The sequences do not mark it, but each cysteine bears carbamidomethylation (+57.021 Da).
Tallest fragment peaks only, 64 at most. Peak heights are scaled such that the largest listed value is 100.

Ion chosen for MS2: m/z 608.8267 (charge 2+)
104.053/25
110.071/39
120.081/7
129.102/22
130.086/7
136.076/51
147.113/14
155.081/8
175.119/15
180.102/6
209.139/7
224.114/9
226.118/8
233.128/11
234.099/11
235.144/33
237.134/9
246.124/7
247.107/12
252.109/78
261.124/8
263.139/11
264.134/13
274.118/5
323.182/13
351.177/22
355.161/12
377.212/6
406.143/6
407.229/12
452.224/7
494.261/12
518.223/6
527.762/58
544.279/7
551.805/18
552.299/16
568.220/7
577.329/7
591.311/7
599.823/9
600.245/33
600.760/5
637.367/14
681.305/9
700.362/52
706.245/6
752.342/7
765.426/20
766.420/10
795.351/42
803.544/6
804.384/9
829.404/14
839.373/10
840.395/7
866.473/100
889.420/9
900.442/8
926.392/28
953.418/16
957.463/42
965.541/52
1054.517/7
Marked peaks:
* 866.47 = y7
* 252.11 = b3
* 965.54 = y8
* 110.07 = imm(H)
* 351.18 = b4
* 765.43 = y6
* 551.81 = y9²⁺
* 175.12 = y1
* 637.37 = y5
* 323.18 = a4
* 234.10 = b3-H2O
* 599.82 = prec-H2O²⁺
* 224.11 = a3
* 120.08 = imm(F)
* 452.22 = b5
* 377.21 = y3
Best hit: GGHVTQFITTR - firm
Modified residues: none; Molecular formula: C53H85N17O16; Precursor mass error: +2.3 ppm; Share of listed intensity explained: 37%; Cleavages seen: 7 of 10; Observed mass: 1215.639 Da
Likely co-fragmented peptide: VYNSALNM[Oxidation]CK (2+), giving y1 147.11, b2 263.14, y4 568.22, y5 681.31, y6 752.34, y7 839.37, y8 953.42

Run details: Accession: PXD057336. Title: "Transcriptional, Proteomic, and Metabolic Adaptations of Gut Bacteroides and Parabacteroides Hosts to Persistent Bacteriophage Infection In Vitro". Proteolysis: trypsin. Which instrument and fragmentation? Orbitrap Exploris 480 and HCD.